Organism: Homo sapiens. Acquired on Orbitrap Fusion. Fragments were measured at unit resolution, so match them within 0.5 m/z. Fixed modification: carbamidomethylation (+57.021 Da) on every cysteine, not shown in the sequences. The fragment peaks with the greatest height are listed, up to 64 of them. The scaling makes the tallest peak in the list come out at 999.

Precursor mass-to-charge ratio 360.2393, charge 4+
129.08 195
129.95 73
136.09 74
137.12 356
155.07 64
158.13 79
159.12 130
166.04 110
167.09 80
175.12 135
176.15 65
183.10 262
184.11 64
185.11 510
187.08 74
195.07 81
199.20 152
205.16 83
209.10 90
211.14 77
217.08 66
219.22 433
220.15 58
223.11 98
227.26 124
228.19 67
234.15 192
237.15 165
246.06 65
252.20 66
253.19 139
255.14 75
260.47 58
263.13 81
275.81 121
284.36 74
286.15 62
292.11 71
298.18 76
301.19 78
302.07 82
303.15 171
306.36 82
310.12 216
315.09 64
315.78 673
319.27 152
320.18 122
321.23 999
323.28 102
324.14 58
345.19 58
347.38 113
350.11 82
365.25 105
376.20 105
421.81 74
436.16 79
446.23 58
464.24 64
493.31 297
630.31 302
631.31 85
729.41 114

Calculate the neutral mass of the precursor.
That works out to 1436.928 Da: (m/z − 1.00728) × 4.

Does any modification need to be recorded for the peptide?
Yes, list a heavy SILAC label on K1, a heavy SILAC label on K2, a heavy SILAC label on K11 and a heavy SILAC label on R12.

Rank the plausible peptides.
K(+8.01)K(+8.01)PILLVHGDK(+8.01)R(+10.01) (prob. 0.99)

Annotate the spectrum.
185.11: y1+
321.23: y2+
436.16: y3+
493.31: y4+
630.31: y5+
315.78: y5++
729.41: y6+
365.25: y6++
421.81: y7++
137.12: b2++
631.31: y5+ iso1

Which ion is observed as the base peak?
Ion: y2+. m/z: 321.23. Corresponds to the last 2 residues (KR), charge 1+.

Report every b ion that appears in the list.
b2.

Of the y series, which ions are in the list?
y1, y2, y3, y4, y5, y6 and y7.